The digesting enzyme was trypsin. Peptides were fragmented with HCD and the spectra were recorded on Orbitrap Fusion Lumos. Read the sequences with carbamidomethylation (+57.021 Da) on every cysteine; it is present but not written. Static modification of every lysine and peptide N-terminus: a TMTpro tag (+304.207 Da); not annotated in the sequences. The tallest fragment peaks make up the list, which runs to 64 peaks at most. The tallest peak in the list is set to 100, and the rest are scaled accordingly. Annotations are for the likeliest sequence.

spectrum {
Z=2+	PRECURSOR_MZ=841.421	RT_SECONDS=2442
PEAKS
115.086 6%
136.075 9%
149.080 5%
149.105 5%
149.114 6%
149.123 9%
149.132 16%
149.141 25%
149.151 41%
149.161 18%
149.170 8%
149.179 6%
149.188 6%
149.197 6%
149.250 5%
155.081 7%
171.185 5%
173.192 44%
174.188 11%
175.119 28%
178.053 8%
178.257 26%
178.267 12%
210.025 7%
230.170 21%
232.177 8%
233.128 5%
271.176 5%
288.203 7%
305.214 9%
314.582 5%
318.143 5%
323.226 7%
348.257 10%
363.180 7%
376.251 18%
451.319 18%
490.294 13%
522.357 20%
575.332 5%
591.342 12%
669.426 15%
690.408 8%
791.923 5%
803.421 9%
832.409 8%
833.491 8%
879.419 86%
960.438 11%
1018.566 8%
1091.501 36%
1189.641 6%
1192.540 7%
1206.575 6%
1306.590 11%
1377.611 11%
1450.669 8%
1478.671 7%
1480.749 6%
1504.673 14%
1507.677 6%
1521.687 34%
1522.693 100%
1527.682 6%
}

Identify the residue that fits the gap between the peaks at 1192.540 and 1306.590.
With a residue mass of 114.043, asparagine (N) matches the gap of 114.050.

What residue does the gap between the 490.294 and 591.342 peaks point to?
Between the peaks lies a gap of 101.048, matching threonine (T), for which the residue mass is 101.048.

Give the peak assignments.
175.119 y1; 363.180 y3; 575.332 y5; 879.419 y8; 1091.501 y10; 1192.540 y11; 1306.590 y12; 376.251 b1; 490.294 b2; 591.342 b3; 803.421 b5; 1206.575 b9; 348.257 a1; 832.409 prec-H2O(2+); 305.214 cleaved tag

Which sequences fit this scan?
ANTPDSGCVLGMR 0.99

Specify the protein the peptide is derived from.
ATP-dependent 6-phosphofructokinase, muscle type (Pfkm, P47857), residues 702 to 714.

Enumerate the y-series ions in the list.
y1, y3, y5, y8, y10, y11 and y12.

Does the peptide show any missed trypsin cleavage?
No, none.

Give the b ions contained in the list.
b1, b2, b3, b5 and b9.